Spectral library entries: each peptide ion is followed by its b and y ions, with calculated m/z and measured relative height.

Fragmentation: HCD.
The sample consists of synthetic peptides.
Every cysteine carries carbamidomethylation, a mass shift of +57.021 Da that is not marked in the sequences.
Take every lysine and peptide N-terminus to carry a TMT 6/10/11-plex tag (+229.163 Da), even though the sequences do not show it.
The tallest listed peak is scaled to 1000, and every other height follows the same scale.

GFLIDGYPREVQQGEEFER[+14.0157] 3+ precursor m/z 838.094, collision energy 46
```
189.135[1000] [y(1)]
287.192[530] [b(1)]
318.177[100] [y(2)]
434.260[830] [b(2)]
465.246[390] [y(3)]
547.344[810] [b(3)]
594.288[140] [y(4)]
624.851[30] [b(9)++]
660.428[190] [b(4)]
689.372[50] [b(10)++]
723.331[40] [y(5)]
759.371[50] [y(12)++]
775.455[420] [b(5)]
780.352[150] [y(6)]
802.935[50] [b(12)++]
832.477[270] [b(6)]
869.413[60] [y(14)++]
908.411[70] [y(7)]
995.540[120] [b(7)]
1036.469[70] [y(8)]
1135.538[70] [y(9)]
1264.580[50] [y(10)]
```

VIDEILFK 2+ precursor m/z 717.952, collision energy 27
```
329.239[790] [b(1)]
376.276[420] [y(1)]
442.323[350] [b(2)]
523.344[400] [y(2)]
557.350[1000] [b(3)]
636.428[420] [y(3)]
686.392[330] [b(4)]
749.512[230] [y(4)]
799.476[270] [b(5)]
878.555[520] [y(5)]
912.560[210] [b(6)]
993.582[180] [y(6)]
1059.629[100] [b(7)]
1106.666[260] [y(7)]
```

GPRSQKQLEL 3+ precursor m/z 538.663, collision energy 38
```
132.102[429] [y(1)]
270.676[571] [b(3)++]
287.192[429] [b(1)]
314.192[143] [b(4)++]
378.222[143] [b(5)++]
556.851[286] [b(6)++]
620.880[286] [b(7)++]
627.378[286] [b(4)]
664.398[1000] [y(9)++]
677.422[143] [b(8)++]
741.943[143] [b(9)++]
755.436[143] [b(5)]
859.545[143] [y(5)]
```

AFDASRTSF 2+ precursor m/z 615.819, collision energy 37
```
166.086[164] [y(1)]
253.118[148] [y(2)]
301.207[262] [b(1)]
354.166[33] [y(3)]
439.240[262] [b(6)++]
448.276[131] [b(2)]
489.764[66] [b(7)++]
510.267[49] [y(4)]
533.280[164] [b(8)++]
563.303[1000] [b(3)]
597.299[49] [y(5)]
634.340[344] [b(4)]
668.336[754] [y(6)]
721.372[180] [b(5)]
783.363[115] [y(7)]
930.432[180] [y(8)]
```

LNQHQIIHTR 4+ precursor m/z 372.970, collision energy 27
```
175.119[130] [y(1)]
207.116[210] [y(3)++]
263.658[30] [y(4)++]
276.167[420] [y(2)]
302.175[140] [y(7)+++]
320.200[30] [y(5)++]
343.254[210] [b(1)]
361.711[190] [b(4)++]
384.230[50] [y(6)++]
405.238[20] [b(8)+++]
413.226[710] [y(3)]
425.740[1000] [b(5)++]
438.921[20] [b(9)+++]
452.759[220] [y(7)++]
457.297[320] [b(2)]
482.282[370] [b(6)++]
526.310[170] [y(4)]
538.824[50] [b(7)++]
573.810[10] [y(9)++]
585.356[230] [b(3)]
639.394[80] [y(5)]
722.415[70] [b(4)]
767.452[70] [y(6)]
```

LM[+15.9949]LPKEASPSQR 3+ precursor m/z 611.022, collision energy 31
```
175.119[896] [y(1)]
303.178[69] [y(2)]
343.254[500] [b(1)]
487.262[276] [y(4)]
490.290[241] [b(2)]
529.346[155] [b(5)++]
574.294[172] [y(5)]
593.867[414] [b(6)++]
603.374[224] [b(3)]
614.846[1000] [y(9)++]
629.386[328] [b(7)++]
645.331[517] [y(6)]
671.388[414] [y(10)++]
672.902[828] [b(8)++]
744.906[328] [y(11)++]
764.944[293] [b(10)++]
774.374[155] [y(7)]
828.973[517] [b(11)++]
1228.685[103] [y(9)]
```